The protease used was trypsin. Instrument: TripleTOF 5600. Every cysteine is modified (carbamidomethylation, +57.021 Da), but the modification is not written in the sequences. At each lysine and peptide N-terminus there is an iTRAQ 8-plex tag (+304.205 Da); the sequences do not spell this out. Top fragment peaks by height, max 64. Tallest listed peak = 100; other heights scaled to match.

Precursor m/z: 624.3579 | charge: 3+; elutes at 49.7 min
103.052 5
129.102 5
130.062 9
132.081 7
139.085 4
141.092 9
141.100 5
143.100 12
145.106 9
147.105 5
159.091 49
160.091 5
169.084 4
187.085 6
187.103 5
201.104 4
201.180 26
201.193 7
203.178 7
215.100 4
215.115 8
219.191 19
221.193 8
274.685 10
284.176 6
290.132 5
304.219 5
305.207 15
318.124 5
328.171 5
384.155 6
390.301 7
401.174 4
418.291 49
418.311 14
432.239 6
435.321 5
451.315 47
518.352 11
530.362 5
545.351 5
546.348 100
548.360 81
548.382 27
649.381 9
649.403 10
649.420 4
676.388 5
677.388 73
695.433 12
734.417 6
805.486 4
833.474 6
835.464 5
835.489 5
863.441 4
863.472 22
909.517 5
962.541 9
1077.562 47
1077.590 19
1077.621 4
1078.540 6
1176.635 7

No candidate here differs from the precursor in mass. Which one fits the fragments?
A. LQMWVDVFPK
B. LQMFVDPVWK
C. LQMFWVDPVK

A, peptide LQMWVDVFPK. b and y ions matched: 12 for A, 4 for B and 4 for C.

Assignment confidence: 0.99
Fragment matches:
ion	m/z
b2	546.348
y2	548.360
b3	677.388
b1	418.291
Imm-W	159.091
b6	1077.562
y1	451.315
b4	863.472
intact tag	305.207
y3	695.433
a2	518.352
a3	649.403
y2^2	274.685
b5	962.541
b7	1176.635
a1	390.301
MW-CO internal	290.132
y5	909.517
MW internal	318.124
VD internal	215.100